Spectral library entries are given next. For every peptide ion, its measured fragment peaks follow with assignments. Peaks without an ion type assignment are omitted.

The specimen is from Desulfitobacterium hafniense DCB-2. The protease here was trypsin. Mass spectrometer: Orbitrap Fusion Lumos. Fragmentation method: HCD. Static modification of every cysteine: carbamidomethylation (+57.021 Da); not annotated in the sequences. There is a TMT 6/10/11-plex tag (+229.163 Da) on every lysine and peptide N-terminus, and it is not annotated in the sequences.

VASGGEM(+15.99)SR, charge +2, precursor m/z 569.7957
- 112.09 / 23 "R-NH3 immonium"
- 158.09 / 52 "y1-NH3"
- 175.12 / 105 "y1"
- 230.17 / 218 "tag ion"
- 245.13 / 62 "y2-NH3"
- 262.15 / 46 "y2"
- 301.25 / 139 "a1"
- 329.24 / 107 "b1"
- 345.19 / 57 "y3-CH4SO"
- 400.28 / 59 "b2"
- 459.32 / 16 "a3"
- 487.31 / 27 "b3"
- 537.80 / 999 "precursor-CH4SO 2+"
- 544.33 / 29 "b4"
- 560.79 / 14 "precursor-H2O 2+"
- 588.28 / 25 "y6-CH4SO"
- 601.36 / 83 "b5"
- 675.31 / 41 "y7-CH4SO"
- 702.40 / 123 "a6"
- 730.40 / 211 "b6"
- 746.35 / 143 "y8-CH4SO"
- 810.35 / 19 "y8"
- 813.44 / 45 "b7-CH4SO"
- 877.44 / 15 "b7"
Est. probability: 0.99